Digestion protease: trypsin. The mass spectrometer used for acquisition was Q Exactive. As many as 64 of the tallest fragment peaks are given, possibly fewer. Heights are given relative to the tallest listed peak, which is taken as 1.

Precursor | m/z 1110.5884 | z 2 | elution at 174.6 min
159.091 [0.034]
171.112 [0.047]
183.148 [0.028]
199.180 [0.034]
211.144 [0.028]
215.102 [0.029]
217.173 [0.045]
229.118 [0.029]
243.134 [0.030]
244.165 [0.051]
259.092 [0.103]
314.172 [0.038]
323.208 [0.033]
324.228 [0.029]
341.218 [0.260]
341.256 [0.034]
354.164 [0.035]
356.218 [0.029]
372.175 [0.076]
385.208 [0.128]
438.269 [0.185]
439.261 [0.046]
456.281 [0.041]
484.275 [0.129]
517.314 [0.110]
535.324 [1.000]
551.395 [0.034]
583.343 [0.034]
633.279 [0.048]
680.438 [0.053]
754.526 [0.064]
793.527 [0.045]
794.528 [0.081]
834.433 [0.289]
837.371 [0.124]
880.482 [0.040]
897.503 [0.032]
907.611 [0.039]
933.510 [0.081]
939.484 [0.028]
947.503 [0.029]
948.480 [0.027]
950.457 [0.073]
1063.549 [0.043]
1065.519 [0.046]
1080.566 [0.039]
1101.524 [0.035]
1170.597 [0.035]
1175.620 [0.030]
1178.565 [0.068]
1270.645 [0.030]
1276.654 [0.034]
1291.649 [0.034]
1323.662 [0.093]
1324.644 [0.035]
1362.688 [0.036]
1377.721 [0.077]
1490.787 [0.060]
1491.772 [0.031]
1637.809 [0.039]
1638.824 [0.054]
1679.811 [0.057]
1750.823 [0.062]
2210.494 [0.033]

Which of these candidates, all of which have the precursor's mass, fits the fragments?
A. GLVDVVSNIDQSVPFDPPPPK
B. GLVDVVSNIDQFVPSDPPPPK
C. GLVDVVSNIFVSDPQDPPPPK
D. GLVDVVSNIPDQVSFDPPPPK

GLVDVVSNIDQFVPSDPPPPK, labeled B.

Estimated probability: 0.90
Ions assigned:
171.11 b2
215.10 VD internal
229.12 ID internal
244.17 y2
314.17 VDV internal
323.21 y3-18
341.22 y3
385.21 b4
438.27 y4
456.28 a5
484.28 b5
535.32 y5
583.34 b6
834.43 y8
880.48 b9-17
897.50 b9
933.51 y9
1063.55 y10-17
1080.57 y10
1270.65 b12-17
1323.66 y12
1637.81 y15
1638.82 y15+i
Likely co-fragmented peptide: EELVATDTAIDILGFNNEEK (2+), giving b2 259.09, b3 372.18, y5 633.28, y7 837.37, y8 950.46, y10 1178.57, y11 1291.65, y12 1362.69, y15 1679.81